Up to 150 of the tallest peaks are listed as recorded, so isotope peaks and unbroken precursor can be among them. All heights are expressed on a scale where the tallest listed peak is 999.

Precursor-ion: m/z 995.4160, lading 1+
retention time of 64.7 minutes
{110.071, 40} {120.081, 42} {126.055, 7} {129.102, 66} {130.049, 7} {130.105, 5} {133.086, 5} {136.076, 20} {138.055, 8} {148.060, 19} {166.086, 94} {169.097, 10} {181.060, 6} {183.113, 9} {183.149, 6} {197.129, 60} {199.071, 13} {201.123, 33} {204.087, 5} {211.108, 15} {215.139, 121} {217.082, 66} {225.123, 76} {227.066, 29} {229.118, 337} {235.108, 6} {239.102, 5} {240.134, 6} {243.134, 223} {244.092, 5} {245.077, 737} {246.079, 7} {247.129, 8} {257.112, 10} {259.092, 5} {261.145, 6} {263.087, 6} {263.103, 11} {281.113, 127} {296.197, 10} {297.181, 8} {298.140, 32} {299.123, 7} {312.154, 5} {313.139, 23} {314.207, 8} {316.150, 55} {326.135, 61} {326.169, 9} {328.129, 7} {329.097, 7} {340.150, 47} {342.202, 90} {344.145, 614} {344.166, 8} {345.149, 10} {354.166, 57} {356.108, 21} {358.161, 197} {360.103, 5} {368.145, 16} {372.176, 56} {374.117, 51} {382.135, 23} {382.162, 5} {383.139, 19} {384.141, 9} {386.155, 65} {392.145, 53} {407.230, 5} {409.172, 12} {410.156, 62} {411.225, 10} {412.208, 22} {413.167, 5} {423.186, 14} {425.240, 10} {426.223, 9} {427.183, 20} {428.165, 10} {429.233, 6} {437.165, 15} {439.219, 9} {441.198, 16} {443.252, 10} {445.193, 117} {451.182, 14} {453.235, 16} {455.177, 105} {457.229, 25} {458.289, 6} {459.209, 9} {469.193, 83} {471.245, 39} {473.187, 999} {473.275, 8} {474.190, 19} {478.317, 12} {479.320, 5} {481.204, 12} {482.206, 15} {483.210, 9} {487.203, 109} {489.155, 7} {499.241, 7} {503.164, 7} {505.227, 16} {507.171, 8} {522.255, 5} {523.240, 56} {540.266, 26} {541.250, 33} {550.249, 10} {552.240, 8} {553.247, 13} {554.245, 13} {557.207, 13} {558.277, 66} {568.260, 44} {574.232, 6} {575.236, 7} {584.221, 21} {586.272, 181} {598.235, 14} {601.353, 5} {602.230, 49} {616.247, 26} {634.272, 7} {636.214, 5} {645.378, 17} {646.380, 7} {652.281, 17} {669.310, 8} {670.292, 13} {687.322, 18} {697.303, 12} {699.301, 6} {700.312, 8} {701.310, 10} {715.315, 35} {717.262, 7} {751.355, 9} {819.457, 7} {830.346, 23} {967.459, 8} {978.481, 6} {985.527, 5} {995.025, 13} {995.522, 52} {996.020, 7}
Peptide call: DEVEIEDF [almost certain]
Modifications: none
Formula: C43H62N8O19
Explained intensity: 76%
Bond coverage: 6 of 7
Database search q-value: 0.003
Observed mass: 994.409 Da
Peak annotations: [(120.081, "F immonium"), (166.086, "y1"), (201.123, "int EV-CO"), (211.108, "int EV-H2O"), (215.139, "int EI-CO"), (217.082, "a2"), (225.123, "int EI-H2O"), (229.118, "int EV"), (243.134, "int EI"), (245.077, "b2"), (246.079, "b2 isotope"), (263.103, "y2-H2O"), (281.113, "y2"), (316.150, "a3"), (340.150, "int EVE-H2O"), (342.202, "int VEI"), (344.145, "b3"), (345.149, "b3 isotope"), (354.166, "int EIE-H2O"), (358.161, "int EVE"), (372.176, "int EIE"), (392.145, "y3-H2O"), (410.156, "y3"), (445.193, "a4"), (455.177, "b4-H2O"), (471.245, "int EVEI"), (473.187, "b4"), (474.190, "b4 isotope"), (487.203, "int EIED"), (505.227, "y4-H2O"), (523.240, "y4"), (558.277, "a5"), (568.260, "b5-H2O"), (586.272, "b5"), (634.272, "y5-H2O"), (652.281, "y5"), (687.322, "a6"), (697.303, "b6-H2O"), (715.315, "b6"), (751.355, "y6"), (830.346, "b7")]

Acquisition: Origin (species): Homo sapiens. W6/32 immunoprecipitation of MHC class I from CHAPS lysates, TFA elution, split onto C18 Sep-Pak with 5/20/35/50% ACN or sequential elution, C18 desalting; nanoLC (EASY-nLC 1200, C18-AQ, 44 min) on Orbitrap Exploris 480 / Q Exactive, DDA. Sample details: strain: LP-1; material: cell line MHC class I immunopeptides; extract: 35% acetonitrile C18 elution. These peptides were analyzed without prior protease digestion. Ions fragmented via HCD.